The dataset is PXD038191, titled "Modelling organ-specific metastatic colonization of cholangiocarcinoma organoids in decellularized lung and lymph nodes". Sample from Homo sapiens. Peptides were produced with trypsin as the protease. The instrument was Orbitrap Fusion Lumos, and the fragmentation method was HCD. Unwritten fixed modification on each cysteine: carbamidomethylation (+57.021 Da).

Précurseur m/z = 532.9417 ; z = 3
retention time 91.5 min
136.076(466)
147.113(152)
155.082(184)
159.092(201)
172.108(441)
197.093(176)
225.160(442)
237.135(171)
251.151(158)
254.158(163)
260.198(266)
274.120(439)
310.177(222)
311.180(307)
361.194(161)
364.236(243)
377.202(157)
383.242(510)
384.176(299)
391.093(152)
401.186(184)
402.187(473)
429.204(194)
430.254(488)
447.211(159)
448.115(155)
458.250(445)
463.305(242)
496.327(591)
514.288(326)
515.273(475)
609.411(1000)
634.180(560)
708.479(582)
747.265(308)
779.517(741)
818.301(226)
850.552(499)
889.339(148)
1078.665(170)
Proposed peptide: ADGDCDLAAVILHVK (99%)
Modifications: only the fixed ones | Elemental formula: C68H113N19O23S | Monoisotopic mass: 1595.7977 Da | Precursor error: +3.5 ppm | Share of listed intensity explained: 50% | Backbone bonds with an ion: 9 of 14 | Species: Homo sapiens | Order not fixed by the main ion series: A1-C5, H13-V14
Peaks accounted for: {"y5+": 609.411, "y7+": 779.517, "y4+": 496.327, "y6+": 708.479, "b6+": 634.180, "y3+": 383.242, "y8+": 850.552, "b7+": 747.265, "int. ILH": 364.236, "int. VILH": 463.305, "b8+": 818.301, "int. HV": 237.135, "y10+": 1078.665, "int. LH": 251.151, "int. DGDC": 448.115, "int. DCD": 391.093, "y1+": 147.113, "b9+": 889.339}